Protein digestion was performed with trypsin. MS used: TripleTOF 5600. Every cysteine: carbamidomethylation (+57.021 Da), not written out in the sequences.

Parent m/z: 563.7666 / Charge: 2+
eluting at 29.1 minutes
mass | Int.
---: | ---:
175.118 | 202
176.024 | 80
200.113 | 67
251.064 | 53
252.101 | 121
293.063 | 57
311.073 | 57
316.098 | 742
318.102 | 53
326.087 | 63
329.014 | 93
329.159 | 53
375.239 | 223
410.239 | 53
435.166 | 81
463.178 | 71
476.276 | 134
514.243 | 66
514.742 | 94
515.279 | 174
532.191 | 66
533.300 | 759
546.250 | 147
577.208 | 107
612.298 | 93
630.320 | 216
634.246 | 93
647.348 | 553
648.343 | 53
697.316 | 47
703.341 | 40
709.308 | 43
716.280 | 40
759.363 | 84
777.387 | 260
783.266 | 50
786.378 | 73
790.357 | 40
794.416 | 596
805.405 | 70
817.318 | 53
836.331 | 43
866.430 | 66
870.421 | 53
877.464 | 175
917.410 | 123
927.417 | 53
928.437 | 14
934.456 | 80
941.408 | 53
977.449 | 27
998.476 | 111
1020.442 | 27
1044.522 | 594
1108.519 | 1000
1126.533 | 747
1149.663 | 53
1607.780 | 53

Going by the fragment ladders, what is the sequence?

The neutral mass of the precursor (m/z 563.7666, 2+) is 1125.519 Da.

The y series is read from the C-terminus and starts from water plus a proton (19.018):
y1 175.118: +156.100 = R
y3 375.239: +200.121 = a gap, perhaps L/I + S, or T + V
y4 476.276: +101.037 = T
y5 533.300: +57.024 = G
y6 647.348: +114.048 = N
y7 794.416: +147.068 = F
y9 998.476: +204.060 = a gap, perhaps G + M(+15.99)
Going from the last y ion to the whole peptide (MH+): 128.05 = Q

Sequence with mass gaps: Q[204.060]FNGT[200.121]R.

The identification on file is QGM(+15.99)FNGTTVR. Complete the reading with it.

- GM(+15.99): calculated 204.057, observed 204.060
- TV: calculated 200.116, observed 200.121
Peptide mass: 1125.524 Da (calculated).

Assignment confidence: firm, 99%
Interpreted peaks: y1 = 175.118; b3-17 = 316.098; y3 = 375.239; y4 = 476.276; y5 = 533.300; b5-17 = 577.208; y6-17 = 630.320; y6 = 647.348; y7-17 = 777.387; y7 = 794.416; b8-17 = 836.331; y9 = 998.476; p = 1126.533